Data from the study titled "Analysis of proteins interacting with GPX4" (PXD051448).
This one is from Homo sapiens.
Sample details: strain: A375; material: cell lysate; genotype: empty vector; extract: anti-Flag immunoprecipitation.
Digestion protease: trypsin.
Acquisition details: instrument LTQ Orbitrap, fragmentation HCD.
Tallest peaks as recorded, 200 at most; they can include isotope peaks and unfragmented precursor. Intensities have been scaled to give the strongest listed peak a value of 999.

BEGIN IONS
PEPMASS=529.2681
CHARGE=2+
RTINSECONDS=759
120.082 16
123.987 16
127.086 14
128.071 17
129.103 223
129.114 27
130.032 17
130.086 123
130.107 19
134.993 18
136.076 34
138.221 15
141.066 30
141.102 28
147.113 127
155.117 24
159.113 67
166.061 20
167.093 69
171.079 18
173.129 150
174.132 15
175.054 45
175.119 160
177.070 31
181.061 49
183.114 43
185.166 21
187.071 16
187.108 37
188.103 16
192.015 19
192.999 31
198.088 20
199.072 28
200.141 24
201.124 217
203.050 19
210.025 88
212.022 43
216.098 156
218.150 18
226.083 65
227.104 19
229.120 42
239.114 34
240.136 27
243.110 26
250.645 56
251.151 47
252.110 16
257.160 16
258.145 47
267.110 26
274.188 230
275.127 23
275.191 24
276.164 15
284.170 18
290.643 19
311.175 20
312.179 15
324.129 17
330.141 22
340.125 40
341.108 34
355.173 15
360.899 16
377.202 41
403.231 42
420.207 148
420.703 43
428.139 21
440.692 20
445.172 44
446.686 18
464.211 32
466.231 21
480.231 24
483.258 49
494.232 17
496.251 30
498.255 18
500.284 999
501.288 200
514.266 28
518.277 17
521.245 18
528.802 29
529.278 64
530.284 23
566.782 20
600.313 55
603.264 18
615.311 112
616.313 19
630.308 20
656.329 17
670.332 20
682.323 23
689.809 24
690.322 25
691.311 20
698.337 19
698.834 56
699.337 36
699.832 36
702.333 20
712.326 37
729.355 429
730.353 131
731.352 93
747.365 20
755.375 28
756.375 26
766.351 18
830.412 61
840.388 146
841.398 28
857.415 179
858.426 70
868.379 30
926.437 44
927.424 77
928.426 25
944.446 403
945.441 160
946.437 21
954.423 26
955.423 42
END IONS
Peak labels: 175.119 [y1 +R], 274.188 [y2 +V], 403.231 [y3 +E], 500.284 [y4 +P], 250.645 [y4++], 615.311 [y5 +D], 729.355 [y6 +N], 857.415 [y7 +Q], 944.446 [y8 +S], 201.124 [b2 +IS], 257.160 [y2-NH3], 483.258 [y4-NH3], 712.326 [y6-NH3], 840.388 [y7-NH3], 420.207 [y7-H2O++], 926.437 [y8-H2O], 927.424 [y8-NH3], 464.211 [y8-NH3++], 183.114 [b2-H2O], 311.175 [b3-H2O], 173.129 [a2], 188.103 [internal-SQ-CO], 198.088 [internal-SQ-H2O], 216.098 [internal-SQ], 227.104 [internal-PE], 229.120 [internal-EV], 243.110 [internal-QN], 330.141 [internal-SQN], 445.172 [internal-SQND], 129.114 [Imm-R], 174.132 [a2 M+1], 275.191 [y2 M+1], 501.288 [y4 M+1], 616.313 [y5 M+1], 730.353 [y6 M+1], 731.352 [y6 M+2], 841.398 [y7-NH3 M+1], 858.426 [y7 M+1], 928.426 [y8-NH3 M+1], 945.441 [y8 M+1], 946.437 [y8 M+2]
Rank 1: ISQNDPEVR - 99%
PTMs: none; Calculated monoisotopic mass: 1056.5200 Da; Explained intensity: 62%; Backbone bonds with an ion: 8 of 8; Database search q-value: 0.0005; Observed mass: 1056.522 Da; Termini: one end was not made by the enzyme